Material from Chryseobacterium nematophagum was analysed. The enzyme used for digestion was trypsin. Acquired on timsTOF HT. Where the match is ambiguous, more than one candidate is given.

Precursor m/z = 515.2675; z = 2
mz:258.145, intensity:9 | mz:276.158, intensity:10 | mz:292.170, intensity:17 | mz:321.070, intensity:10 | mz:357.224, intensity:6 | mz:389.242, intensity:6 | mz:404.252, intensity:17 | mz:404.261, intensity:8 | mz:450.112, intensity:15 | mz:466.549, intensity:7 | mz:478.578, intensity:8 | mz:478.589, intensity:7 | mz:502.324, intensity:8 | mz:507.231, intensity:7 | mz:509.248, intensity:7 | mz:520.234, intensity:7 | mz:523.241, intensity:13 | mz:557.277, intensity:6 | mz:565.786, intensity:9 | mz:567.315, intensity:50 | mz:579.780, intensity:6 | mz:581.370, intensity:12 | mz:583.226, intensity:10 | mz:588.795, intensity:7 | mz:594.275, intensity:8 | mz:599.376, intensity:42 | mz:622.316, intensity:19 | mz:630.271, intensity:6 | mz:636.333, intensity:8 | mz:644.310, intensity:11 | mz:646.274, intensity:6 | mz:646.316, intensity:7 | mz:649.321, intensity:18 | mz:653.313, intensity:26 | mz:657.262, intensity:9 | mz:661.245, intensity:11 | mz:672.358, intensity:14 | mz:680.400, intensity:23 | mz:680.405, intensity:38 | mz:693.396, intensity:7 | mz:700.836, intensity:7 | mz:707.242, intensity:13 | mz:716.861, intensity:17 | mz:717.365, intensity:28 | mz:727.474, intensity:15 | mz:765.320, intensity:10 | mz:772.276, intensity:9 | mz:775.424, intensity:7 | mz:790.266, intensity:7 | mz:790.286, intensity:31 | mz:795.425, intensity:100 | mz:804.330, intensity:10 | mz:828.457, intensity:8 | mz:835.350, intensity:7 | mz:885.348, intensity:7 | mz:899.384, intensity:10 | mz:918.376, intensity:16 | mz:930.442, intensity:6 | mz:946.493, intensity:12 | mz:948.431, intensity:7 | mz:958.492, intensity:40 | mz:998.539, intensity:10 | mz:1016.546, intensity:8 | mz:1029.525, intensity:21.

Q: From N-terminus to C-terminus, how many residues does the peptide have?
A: Residue count: 8.

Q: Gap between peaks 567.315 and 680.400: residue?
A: The difference is 113.085, which corresponds to leucine or isoleucine (L/I), residue mass 113.084.

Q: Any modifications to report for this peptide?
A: Nope.

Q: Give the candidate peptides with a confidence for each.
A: AYDIYKEK (99%)

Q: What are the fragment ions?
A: 258.145 y2-H2O, 276.158 y2, 404.252 y3, 567.315 y4, 680.400 y5, 795.425 y6, 958.492 y7, 1029.525 p

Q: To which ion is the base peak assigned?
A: What appears at m/z 795.425 is y6, namely the last 6 residues (DIYKEK), charge 1+.

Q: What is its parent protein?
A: Insulinase family protein (D1632_06190, A0A3M7L9I9), residues 689 to 696; it is shared, with other genes numbering 1.

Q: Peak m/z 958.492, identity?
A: The peak at m/z 958.492 is y7: the last 7 residues (YDIYKEK), charge 1+.